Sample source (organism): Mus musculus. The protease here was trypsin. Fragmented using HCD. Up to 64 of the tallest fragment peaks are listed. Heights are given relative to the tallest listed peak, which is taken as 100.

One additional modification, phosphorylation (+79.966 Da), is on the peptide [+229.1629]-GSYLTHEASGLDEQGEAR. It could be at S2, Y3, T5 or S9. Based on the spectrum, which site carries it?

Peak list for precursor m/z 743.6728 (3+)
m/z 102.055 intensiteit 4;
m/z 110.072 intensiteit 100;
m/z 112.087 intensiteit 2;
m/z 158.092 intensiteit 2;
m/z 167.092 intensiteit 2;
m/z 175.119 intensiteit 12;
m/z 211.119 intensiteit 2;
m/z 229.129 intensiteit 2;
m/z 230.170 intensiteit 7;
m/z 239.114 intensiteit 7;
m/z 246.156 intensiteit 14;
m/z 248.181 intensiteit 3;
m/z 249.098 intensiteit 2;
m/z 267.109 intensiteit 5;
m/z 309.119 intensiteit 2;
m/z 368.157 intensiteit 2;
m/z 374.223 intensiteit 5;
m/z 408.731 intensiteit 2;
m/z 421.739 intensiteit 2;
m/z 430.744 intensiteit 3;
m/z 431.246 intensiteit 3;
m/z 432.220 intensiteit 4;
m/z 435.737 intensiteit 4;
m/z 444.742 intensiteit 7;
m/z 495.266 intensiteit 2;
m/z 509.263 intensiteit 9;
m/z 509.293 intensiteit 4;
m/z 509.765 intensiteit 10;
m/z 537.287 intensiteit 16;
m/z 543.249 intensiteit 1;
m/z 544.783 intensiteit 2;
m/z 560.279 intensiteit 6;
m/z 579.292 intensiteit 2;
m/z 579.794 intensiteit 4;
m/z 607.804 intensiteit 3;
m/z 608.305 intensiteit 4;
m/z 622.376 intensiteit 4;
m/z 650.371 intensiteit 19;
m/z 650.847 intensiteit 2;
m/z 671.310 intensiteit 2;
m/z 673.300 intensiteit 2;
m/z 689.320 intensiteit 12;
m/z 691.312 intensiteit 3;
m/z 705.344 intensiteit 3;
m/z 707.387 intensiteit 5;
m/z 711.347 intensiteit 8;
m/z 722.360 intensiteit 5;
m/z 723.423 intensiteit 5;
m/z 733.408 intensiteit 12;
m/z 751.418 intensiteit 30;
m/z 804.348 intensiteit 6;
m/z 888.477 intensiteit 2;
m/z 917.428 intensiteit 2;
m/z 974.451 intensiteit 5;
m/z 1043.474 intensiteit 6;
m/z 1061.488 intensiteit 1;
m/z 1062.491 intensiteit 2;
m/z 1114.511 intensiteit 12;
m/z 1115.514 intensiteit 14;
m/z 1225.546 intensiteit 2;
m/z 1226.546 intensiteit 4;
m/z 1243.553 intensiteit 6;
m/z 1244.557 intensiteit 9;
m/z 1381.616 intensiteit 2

The modification lies on S9, hence [+229.1629]-GSYLTHEAS[+79.9663]GLDEQGEAR. S9, not T5, is consistent with b6(2+) at 444.742, b7(2+) at 509.263 and b5 at 751.418. Putting the modification on S9 matches b3 at 537.287, b4 at 650.371 and b5 at 751.418; putting it on Y3 does not. Looking at b3 at 537.287, b4 at 650.371 and b5 at 751.418, the match is with S9, not with S2.

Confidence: 0.99
Assigned peaks: 175.12 y1 | 246.16 y2 | 432.22 y4 | 560.28 y5 | 689.32 y6 | 804.35 y7 | 917.43 y8 | 974.45 y9 | 374.22 b2 | 537.29 b3 | 650.37 b4 | 751.42 b5 | 888.48 b6 | 444.74 b6(2+) | 509.26 b7(2+) | 544.78 b8(2+) | 158.09 y1-NH3 | 229.13 y2-NH3 | 543.25 y5-NH3 | 671.31 y6-H2O | 1043.47 y10-H3PO4 | 1114.51 y11-H3PO4 | 1243.55 y12-H3PO4 | 733.41 b5-H2O | 435.74 b6-H2O(2+) | 579.29 b9-H3PO4(2+) | 607.80 b10-H3PO4(2+) | 509.29 a3 | 622.38 a4 | 723.42 a5 | 211.12 int TH-CO | 239.11 int TH | 249.10 int HE-H2O | 267.11 int HE | 368.16 int THE | 102.06 imm E | 110.07 imm H | 112.09 imm R-NH3 | 230.17 tag ion | 509.77 b7(2+) 13C | 608.31 b10-H3PO4(2+) 13C | 1115.51 y11-H3PO4 13C | 1244.56 y12-H3PO4 13C